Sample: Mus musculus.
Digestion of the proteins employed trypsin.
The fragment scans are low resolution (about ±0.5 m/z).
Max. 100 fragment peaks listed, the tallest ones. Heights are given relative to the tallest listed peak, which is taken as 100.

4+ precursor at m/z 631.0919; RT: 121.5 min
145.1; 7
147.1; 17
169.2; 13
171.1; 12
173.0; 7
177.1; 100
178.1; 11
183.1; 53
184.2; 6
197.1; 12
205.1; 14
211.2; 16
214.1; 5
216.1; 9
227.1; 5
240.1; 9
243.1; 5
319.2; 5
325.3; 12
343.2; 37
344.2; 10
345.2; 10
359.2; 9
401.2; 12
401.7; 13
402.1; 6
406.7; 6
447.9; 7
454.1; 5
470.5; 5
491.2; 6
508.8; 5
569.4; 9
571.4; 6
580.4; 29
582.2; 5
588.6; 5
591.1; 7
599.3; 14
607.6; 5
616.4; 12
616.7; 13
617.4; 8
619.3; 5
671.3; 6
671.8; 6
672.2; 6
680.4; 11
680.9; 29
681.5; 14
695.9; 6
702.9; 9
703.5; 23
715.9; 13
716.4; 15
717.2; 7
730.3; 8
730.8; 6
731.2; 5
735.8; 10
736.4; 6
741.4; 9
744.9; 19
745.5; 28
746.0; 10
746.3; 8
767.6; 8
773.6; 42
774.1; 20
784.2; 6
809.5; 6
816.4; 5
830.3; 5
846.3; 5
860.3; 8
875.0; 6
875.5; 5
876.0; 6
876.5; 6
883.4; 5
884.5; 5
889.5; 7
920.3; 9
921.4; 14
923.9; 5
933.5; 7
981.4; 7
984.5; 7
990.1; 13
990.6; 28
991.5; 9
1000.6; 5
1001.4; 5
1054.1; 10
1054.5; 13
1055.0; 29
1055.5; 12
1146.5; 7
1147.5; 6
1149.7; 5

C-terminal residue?
It is lysine (K).

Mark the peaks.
{"y1+": 147.1, "y3+": 343.2, "y6+": 599.3, "y11++": 616.4, "y15++": 875.0, "y17++": 990.1, "y18++": 1054.5, "b2+": 205.1, "b8+": 920.3, "b17++": 990.6, "y3-H2O+": 325.3, "a2+": 177.1, "y12++ or b12-H2O++": 680.4, "y13++ or b13-H2O++": 744.9, "b7+ or y20+++": 773.6}

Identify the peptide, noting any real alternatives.
GFPIKDDFLEQSERLFGAKPVK [99%]